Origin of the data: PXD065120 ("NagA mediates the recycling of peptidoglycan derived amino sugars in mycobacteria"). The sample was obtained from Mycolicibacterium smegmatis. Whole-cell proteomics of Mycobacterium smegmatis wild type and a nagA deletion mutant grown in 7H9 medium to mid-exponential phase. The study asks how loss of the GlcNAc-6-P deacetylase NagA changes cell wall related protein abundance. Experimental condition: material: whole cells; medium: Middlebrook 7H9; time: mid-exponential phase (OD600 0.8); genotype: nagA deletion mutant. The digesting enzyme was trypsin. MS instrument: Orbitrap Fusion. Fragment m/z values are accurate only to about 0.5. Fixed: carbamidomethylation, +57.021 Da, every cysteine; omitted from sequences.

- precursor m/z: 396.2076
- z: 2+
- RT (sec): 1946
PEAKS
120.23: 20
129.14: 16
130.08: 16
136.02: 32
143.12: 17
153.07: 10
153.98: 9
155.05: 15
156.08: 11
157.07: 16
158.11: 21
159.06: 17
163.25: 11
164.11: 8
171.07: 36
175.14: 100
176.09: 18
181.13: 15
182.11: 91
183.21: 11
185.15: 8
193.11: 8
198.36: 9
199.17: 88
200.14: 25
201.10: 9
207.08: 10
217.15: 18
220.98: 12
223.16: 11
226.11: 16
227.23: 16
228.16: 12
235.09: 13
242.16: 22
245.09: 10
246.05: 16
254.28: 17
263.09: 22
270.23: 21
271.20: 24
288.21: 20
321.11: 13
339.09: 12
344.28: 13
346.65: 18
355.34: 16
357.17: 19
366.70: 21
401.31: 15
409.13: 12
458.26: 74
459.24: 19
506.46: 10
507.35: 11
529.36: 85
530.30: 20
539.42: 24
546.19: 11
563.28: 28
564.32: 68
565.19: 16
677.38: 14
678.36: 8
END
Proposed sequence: DM(+15.99)AGLLR 0.99
Modified residues: oxidation on M2; Chemical formula: C32H58N10O11S; Precursor mass error: -0.1 ppm
Labelled peaks: 175.14 -> y1, 288.21 -> y2, 401.31 -> y3, 458.26 -> y4, 529.36 -> y5, 263.09 -> b2, 158.11 -> y1-NH3, 270.23 -> y2-H2O, 271.20 -> y2-NH3, 245.09 -> b2-H2O, 235.09 -> a2, 459.24 -> y4 iso1, 530.30 -> y5 iso1